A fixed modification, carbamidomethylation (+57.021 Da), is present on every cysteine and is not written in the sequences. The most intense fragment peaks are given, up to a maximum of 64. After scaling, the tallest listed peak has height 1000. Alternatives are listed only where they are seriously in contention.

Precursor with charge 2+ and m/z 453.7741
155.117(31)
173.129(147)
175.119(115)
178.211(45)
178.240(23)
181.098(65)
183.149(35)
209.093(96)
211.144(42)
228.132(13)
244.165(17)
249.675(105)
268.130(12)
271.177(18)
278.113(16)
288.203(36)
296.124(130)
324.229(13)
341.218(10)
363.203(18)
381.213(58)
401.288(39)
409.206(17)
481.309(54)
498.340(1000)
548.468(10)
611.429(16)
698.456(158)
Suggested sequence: (-17.03)-QPSLPLIR
Certainty: 0.99
Mods: cyclisation to pyroglutamate on the N-terminus
Share of listed intensity explained: 87%
From protein: Double-strand break repair protein (LOC113508569, A0A7E5X4T8)
Species: Trichoplusia ni
Residues the ladder does not order: Q1-P2
Peak annotations:
- y4+, 498.340
- y6+, 698.456
- b3+, 296.124
- y1+, 175.119
- y4++, 249.675
- b2+, 209.093
- a2+, 181.098
- a4+, 381.213
- y4-NH3+, 481.309
- int. LP, 211.144
- y3+, 401.288
- y2+, 288.203
- int. LP-CO, 183.149
- y2-NH3+, 271.177
- b4+, 409.206
- b3-H2O+, 278.113
- y5+, 611.429
- int. LPL, 324.229
- a3+, 268.130
- y6-NH3++, 341.218

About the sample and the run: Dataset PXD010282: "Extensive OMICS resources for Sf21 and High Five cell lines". Organisms in this study: Spodoptera frugiperda and Trichoplusia ni. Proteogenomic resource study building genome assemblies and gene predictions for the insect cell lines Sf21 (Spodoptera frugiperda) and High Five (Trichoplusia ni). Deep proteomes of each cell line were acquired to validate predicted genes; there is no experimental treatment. Recorded for this sample: strain: High Five; material: cells; extract: tryptic peptides, high pH reversed-phase prefractionated; method: MaxQuant Andromeda peak list, HCD FTMS. The protease used was trypsin. Peaks come from MaxQuant's processed lists, in which most multiply charged fragments are given as 1+.